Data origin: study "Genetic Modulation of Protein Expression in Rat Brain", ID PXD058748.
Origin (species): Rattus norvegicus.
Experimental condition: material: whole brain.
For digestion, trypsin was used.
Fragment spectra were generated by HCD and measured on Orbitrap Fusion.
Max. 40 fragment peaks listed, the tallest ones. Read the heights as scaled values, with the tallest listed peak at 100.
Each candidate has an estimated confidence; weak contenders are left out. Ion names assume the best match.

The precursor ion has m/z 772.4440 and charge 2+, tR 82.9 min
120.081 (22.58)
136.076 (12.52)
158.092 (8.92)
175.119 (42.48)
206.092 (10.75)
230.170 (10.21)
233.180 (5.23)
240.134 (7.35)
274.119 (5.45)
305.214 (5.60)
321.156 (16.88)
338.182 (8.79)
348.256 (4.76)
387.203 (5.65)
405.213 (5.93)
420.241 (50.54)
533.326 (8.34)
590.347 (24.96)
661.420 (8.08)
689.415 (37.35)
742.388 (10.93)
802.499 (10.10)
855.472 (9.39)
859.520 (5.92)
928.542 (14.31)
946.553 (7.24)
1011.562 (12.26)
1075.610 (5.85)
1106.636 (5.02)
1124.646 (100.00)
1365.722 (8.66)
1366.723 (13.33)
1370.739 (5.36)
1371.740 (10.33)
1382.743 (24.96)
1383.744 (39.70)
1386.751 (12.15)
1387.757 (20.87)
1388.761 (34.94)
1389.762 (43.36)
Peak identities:
120.08 → F immonium
136.08 → Y immonium
158.09 → y1-NH3
175.12 → y1
305.21 → cleaved tag
321.16 → y2-NH3
338.18 → y2
405.21 → internal LGSF
420.24 → b1
533.33 → b2
590.35 → b3
661.42 → a4
689.42 → b4
742.39 → y6
802.50 → b5
855.47 → y7
859.52 → b6
928.54 → b7-H2O
946.55 → b7
1011.56 → y9
1075.61 → b8-H2O
1106.64 → y10-H2O
1124.65 → y10
Top candidate: (tmtpro)-DLGVLGSFIYR
Certainty: very strong
Modifications: a TMTpro tag on the N-terminus
Elemental formula: C66[13C]7H115N15[15N]2O19
Monoisotopic mass: 1542.8731 Da
Precursor error: +0.2 ppm
Matched intensity: 62%
Protein match: Vacuolar protein sorting-associated protein 33A (Vps33a, Q63615)
Taxon: Rattus norvegicus
Measured neutral mass: 1542.873 Da